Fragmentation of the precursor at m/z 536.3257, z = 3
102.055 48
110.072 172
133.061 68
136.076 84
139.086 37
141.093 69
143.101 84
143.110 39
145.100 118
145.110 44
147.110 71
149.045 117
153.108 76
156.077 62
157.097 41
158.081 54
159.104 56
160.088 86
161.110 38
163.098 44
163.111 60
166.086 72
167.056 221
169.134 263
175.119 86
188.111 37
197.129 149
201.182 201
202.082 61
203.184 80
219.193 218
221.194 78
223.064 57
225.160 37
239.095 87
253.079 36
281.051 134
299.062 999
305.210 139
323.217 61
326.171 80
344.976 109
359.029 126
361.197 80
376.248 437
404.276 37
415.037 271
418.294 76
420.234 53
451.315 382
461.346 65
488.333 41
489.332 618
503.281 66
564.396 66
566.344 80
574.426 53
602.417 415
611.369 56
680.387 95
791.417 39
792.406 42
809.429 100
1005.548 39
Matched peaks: 451.32 -> y1, 566.34 -> y2, 680.39 -> y3, 809.43 -> y4, 1005.55 -> y6, 503.28 -> y6^2+, 376.25 -> b1, 489.33 -> b2, 602.42 -> b3, 791.42 -> y4-18, 792.41 -> y4-17, 574.43 -> a3, 326.17 -> int. PVE, 102.06 -> immonium E, 305.21 -> cleaved tag
Peptide matches:
#1 [+304.2054]-AIIPVENDK[+304.2054] - 99%
PTMs: an iTRAQ 8-plex tag on the N-terminus and an iTRAQ 8-plex tag on K9; Elemental formula: C58[13C]14H123N17[15N]2O21; Protein: Putative hemocyte protein-glutamine gamma-glutamyltransferase (C7M84_020447, A0A3R7PCW4); Position in protein: 154-162; Protein's organism: Penaeus vannamei; Observed mass: 1605.955 Da; Order not shown by the fragments: P4-V5

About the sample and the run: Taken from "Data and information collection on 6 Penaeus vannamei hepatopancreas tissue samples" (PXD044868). Origin (species): Penaeus vannamei. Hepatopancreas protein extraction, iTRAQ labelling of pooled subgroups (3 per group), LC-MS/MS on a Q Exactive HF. Experimental condition: material: hepatopancreas; treatment: white spot syndrome virus infection; time: 12 h post infection. The protease here was trypsin. The instrument in this experiment was Q Exactive HF.